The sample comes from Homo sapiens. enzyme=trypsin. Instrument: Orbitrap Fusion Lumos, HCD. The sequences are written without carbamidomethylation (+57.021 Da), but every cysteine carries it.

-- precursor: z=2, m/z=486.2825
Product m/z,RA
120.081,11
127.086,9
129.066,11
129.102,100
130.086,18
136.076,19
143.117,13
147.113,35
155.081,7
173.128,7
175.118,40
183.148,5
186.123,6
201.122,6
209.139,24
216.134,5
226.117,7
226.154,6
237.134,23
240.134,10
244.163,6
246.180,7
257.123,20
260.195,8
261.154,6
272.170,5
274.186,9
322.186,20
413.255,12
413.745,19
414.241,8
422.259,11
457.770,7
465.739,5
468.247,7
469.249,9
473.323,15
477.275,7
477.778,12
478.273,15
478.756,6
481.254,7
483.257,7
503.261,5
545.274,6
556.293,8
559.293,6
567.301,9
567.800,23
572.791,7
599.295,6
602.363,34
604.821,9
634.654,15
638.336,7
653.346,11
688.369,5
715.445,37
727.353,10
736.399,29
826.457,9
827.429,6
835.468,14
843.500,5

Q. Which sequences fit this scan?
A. GAQLEAKVR (very strong, 99%)

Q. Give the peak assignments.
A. 175.118 y1 | 274.186 y2 | 473.323 y4 | 602.363 y5 | 715.445 y6 | 843.500 y7 | 422.259 y7^2 | 457.770 y8^2 | 129.066 b2 | 257.123 b3 | 413.255 y7-H2O^2 | 413.745 y7-NH3^2 | 477.275 precursor-H2O^2 | 477.778 precursor-NH3^2

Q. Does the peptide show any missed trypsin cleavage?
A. The count is 1, after K7.